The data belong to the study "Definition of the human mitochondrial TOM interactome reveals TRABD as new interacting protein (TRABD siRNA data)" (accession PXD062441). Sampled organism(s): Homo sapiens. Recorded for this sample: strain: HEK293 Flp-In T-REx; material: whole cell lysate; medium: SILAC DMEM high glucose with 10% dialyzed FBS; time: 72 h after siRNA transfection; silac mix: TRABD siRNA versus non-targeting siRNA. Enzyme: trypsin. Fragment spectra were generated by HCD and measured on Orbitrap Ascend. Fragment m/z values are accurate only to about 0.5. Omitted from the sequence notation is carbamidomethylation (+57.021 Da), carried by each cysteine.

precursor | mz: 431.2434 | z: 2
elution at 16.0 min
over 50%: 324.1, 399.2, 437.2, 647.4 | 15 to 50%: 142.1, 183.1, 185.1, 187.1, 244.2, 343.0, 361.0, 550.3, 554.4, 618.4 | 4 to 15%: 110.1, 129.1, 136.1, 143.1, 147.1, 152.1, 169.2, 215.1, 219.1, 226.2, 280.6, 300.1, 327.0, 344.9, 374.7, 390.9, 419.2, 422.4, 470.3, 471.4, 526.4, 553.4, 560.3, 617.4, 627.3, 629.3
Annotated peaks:
m/z 185.1: y1+
m/z 300.1: y2+
m/z 437.2: y3+
m/z 550.3: y4+
m/z 647.4: y5+
m/z 324.1: y5++
m/z 374.7: y6++
m/z 215.1: b2+
m/z 419.2: y3-H2O+
m/z 629.3: y5-H2O+
m/z 187.1: a2+
m/z 422.4: precursor-H2O++
m/z 110.1: imm H
Top hit: LTPIHDR(+10.01) [0.99]
Modifications: a heavy SILAC label on R7 | Calculated monoisotopic mass: 860.4744 Da | Intensity explained: 48% | Bonds covered: 6 of 6 | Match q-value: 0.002 | Source protein: Proteasome subunit beta type-6 (PSMB6, P28072) | Protein positions: 68-74 | Observed mass: 860.472 Da | Residues the ladder does not order: none